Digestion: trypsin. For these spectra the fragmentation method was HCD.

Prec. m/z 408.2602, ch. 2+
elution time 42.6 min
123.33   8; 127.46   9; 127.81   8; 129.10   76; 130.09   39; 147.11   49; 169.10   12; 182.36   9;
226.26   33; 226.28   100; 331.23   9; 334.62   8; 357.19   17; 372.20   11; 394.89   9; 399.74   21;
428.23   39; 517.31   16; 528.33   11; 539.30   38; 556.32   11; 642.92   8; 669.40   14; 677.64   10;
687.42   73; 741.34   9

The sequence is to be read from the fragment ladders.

Precursor record: m/z 408.2602 | charge 2+ | neutral mass 814.506 Da.

y series, C-terminal residue first, counted from water plus a proton (19.018):
y1 147.11: +128.09 = K
y3 331.23: +184.12 = a gap, perhaps A + L/I
y4 517.31: +186.08 = W
y6 687.42: +170.11 = a gap, perhaps A + V, or G + L/I
Subtracting the last y ion from MH+: 128.09 = K

b ions: N-terminus first, starting mass one proton (1.007):
b? 556.32: +555.31 = an open gap
b? 669.40: +113.08 = L/I
What remains between the final b ion and the whole peptide (MH+, less water)? 128.10 = K

From b 556.32, y 331.23 and the neutral mass: 71.03 = A

Reading, N- to C-terminus: K<170.11>WALK (unresolved stretches are given as masses). Any L could be I.

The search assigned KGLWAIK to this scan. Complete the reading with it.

The gap of 170.11 is GL, calculated 170.106.
The whole peptide comes to 814.507 Da, against 814.506 measured.

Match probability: 98%
Assignments: 147.11 y1, 331.23 y3, 517.31 y4, 687.42 y6, 556.32 b5, 669.40 b6, 129.10 y1-H2O, 130.09 y1-NH3, 169.10 b2-NH3, 539.30 b5-NH3, 399.74 prec-NH3(2+), 357.19 internal-GLW, 428.23 internal-GLWA